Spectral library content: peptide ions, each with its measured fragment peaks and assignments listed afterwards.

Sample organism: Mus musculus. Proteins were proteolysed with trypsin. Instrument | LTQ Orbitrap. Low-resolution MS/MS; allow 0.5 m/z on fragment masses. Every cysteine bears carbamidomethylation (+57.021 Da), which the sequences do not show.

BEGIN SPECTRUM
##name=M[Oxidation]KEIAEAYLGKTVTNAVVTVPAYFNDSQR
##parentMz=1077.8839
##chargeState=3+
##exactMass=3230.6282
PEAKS
619.4 : 15
766.4 : 21 [y6]
869.3 : 29
870.3 : 11
910.8 : 11
918.8 : 160 [b17^2]
919.8 : 34
928.8 : 11
929.4 : 13
936.4 : 19
952.5 : 16
959.9 : 16
968.0 : 103 [b18^2]
968.7 : 126
969.4 : 89
977.4 : 10
978.0 : 19
986.9 : 15
1000.9 : 14
1001.5 : 12
1004.7 : 26
1009.6 : 30 [b19-18^2]
1010.3 : 43
1011.4 : 11
1013.8 : 10
1018.7 : 107 [b19^2]
1019.5 : 125
1026.1 : 11
1027.3 : 23
1028.2 : 26
1036.0 : 33
1036.8 : 88
1037.6 : 20
1041.0 : 10
1042.7 : 22
1046.1 : 40
1047.4 : 16
1048.4 : 14
1050.6 : 49
1051.6 : 51
1052.9 : 18
1055.1 : 30
1056.2 : 18
1057.1 : 42
1058.4 : 37
1059.1 : 336 [b20-18^2]
1059.7 : 380
1060.4 : 323
1062.9 : 15
1063.9 : 12
1064.7 : 14
1065.7 : 35 [b9]
1066.7 : 34
1067.7 : 63
1068.3 : 999 [b20^2]
1069.3 : 154
1070.3 : 16
1097.5 : 850 [y9]
1098.5 : 402 [y9 isotope]
1099.7 : 108
1116.6 : 15
1152.2 : 19
1196.5 : 59 [y10]
1197.6 : 32 [y10 isotope]
1198.8 : 15
1233.9 : 28 [b23^2]
1234.9 : 14
1297.7 : 87 [y11]
1298.6 : 42 [y11 isotope]
1299.8 : 17
1307.5 : 21 [b24^2]
1308.5 : 11
1364.5 : 14
1396.6 : 63 [y12]
1397.7 : 44 [y12 isotope]
1398.6 : 16
1421.7 : 21 [b26^2]
1422.6 : 12
1495.9 : 17
1529.3 : 11
1530.1 : 12
1867.9 : 10
1869.0 : 13
END SPECTRUM
How sure: confident